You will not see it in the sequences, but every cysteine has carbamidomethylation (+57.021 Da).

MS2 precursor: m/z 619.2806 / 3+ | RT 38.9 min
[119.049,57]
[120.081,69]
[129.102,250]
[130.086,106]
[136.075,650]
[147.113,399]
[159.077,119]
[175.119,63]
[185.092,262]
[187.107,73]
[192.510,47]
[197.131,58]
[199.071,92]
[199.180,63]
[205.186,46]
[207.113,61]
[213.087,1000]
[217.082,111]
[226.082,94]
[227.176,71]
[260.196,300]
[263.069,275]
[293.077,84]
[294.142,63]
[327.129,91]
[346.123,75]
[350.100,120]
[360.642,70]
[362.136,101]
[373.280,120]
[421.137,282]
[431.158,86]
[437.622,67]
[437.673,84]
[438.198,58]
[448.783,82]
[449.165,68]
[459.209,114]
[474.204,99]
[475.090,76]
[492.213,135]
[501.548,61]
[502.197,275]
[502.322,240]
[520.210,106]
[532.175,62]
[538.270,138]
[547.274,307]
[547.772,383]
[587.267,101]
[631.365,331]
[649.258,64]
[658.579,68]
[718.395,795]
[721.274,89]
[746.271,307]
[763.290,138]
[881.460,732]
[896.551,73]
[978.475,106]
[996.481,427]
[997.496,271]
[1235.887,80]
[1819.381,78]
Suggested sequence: ASM[+15.9949]DVENPDYSEEILK 0.99
PTMs: oxidation on M3
Elemental formula: C78H122N18O32S
Theoretical neutral mass: 1854.8193 Da
Matched intensity: 80%
Backbone bonds with an ion: 12 of 15
Source protein: U3 small nucleolar RNA-associated protein 6 homolog (UTP6, Q9NYH9)
Taxon: Homo sapiens
Neutral mass: 1854.820 Da
Residues the ladder does not order: A1-S2, M3-D4, E6-N7
Labelled peaks:
[119.049,57] (?)
[120.081,69] (?)
[129.102,250] (y1-H2O)
[130.086,106] (y1-NH3)
[136.075,650] (Y immonium)
[147.113,399] (y1)
[159.077,119] (b2)
[175.119,63] (?)
[185.092,262] (internal-PD-CO)
[187.107,73] (?)
[192.510,47] (?)
[197.131,58] (?)
[199.071,92] (internal-SE-H2O)
[199.180,63] (internal-IL-CO)
[205.186,46] (?)
[207.113,61] (?)
[213.087,1000] (internal-PD)
[217.082,111] (internal-SE)
[226.082,94] (?)
[227.176,71] (internal-IL)
[260.196,300] (y2)
[263.069,275] (internal-M[+15.9949]D)
[293.077,84] (?)
[294.142,63] (?)
[327.129,91] (internal-NPD)
[346.123,75] (internal-SEE)
[350.100,120] (internal-SM[+15.9949]D)
[360.642,70] (?)
[362.136,101] (internal-M[+15.9949]DV)
[373.280,120] (y3)
[421.137,282] (b4)
[431.158,86] (?)
[437.622,67] (?)
[437.673,84] (?)
[438.198,58] (?)
[448.783,82] (?)
[449.165,68] (internal-SM[+15.9949]DV)
[459.209,114] (internal-SEEI)
[474.204,99] (?)
[475.090,76] (?)
[492.213,135] (a5)
[501.548,61] (?)
[502.197,275] (b5-H2O)
[502.322,240] (y4)
[520.210,106] (b5)
[532.175,62] (?)
[538.270,138] (y9-H2O++)
[547.274,307] (y9++)
[547.772,383] (y9++ isotope)
[587.267,101] (?)
[631.365,331] (y5)
[649.258,64] (?)
[658.579,68] (?)
[718.395,795] (y6)
[721.274,89] (?)
[746.271,307] (b7-NH3)
[763.290,138] (b7)
[881.460,732] (y7)
[896.551,73] (?)
[978.475,106] (y8-H2O)
[996.481,427] (y8)
[997.496,271] (?)
[1235.887,80] (?)
[1819.381,78] (?)

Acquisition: The sample derives from Homo sapiens. Cleavage enzyme: trypsin. Peptides were fragmented with HCD.